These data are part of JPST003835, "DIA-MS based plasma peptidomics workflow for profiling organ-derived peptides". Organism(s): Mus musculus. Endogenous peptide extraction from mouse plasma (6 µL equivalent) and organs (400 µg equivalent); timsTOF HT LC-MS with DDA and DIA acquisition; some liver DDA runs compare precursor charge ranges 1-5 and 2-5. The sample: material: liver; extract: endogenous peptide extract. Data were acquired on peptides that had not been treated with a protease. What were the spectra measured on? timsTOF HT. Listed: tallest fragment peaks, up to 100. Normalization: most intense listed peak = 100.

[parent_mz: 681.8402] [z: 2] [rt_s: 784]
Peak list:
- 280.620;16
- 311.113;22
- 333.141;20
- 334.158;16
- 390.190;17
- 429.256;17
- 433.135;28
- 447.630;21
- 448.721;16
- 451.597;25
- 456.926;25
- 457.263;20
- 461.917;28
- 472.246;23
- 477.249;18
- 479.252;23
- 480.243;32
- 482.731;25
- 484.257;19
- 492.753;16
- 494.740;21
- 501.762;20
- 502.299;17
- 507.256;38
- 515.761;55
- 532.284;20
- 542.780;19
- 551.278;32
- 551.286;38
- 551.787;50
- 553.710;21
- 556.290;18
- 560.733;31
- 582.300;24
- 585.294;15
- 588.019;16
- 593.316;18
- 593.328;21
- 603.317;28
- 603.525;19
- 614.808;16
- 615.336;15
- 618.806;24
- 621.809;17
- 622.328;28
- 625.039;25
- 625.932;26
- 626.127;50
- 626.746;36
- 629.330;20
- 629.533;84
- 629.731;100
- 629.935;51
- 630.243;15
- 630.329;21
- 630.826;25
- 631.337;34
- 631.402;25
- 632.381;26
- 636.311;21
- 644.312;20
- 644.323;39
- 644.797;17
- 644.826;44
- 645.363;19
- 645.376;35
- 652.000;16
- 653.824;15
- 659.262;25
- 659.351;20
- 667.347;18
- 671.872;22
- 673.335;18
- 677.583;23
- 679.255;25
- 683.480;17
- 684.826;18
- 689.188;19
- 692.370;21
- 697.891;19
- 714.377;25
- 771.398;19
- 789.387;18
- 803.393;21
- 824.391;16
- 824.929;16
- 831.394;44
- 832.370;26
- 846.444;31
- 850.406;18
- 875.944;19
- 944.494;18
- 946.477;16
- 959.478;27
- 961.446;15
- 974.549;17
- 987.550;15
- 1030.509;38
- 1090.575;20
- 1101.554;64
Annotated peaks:
m/z 532.28: y5
m/z 645.38: y6 +I
m/z 846.44: y8 +SN
m/z 974.55: y9 +K
m/z 831.39: b8
m/z 959.48: b9 +K
m/z 480.24: b9++
m/z 1030.51: b10 +A
m/z 515.76: b10++
m/z 1101.55: b11 +A
m/z 551.28: b11++
m/z 644.32: b12++ +W
m/z 479.25: y9-NH3++
m/z 507.26: b10-NH3++
m/z 803.39: a8
m/z 673.34: prec-NH3++
m/z 644.83: b12++ isotope
Interpretation: SGEDKSNIKAAWG (99%)
Modified residues: none
Formula: C58H91N17O21
Backbone bonds with an ion: 8 of 12
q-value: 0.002
Order not fixed by the main ion series: S1-D4, S6-N7